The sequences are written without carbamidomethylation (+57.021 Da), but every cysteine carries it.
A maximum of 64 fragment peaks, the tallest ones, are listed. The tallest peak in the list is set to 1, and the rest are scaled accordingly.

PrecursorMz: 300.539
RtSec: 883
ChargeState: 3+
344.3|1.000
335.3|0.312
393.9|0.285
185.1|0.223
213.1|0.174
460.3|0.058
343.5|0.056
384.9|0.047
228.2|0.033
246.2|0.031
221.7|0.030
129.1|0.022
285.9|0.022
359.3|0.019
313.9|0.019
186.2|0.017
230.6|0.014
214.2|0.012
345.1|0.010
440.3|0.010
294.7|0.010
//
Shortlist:
1) LVVKTIAR (99%)
Modified residues: none
Theoretical neutral mass: 898.5964 Da
Share of listed intensity explained: 92%
Protein match: Glutamine synthetase (glnA, P12425)
Ion assignments: a2 185.1, b2 213.1, y4-H2O^2 221.7, y2-H2O 228.2, y2 246.2, y6-H2O^2 335.3, y6^2 344.3, y7-H2O^2 384.9, y7^2 393.9, b4 440.3, y4 460.3

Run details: Species of origin: Bacillus subtilis subsp. subtilis str. 168. Conditions of this sample: strain: 168 trp+; material: cells (intracellular proteins); extract: Arg-C digest; method: LTQ Orbitrap Elite, CID. Dissociation method: CID. Fragments were measured at unit resolution, so match them within 0.5 m/z.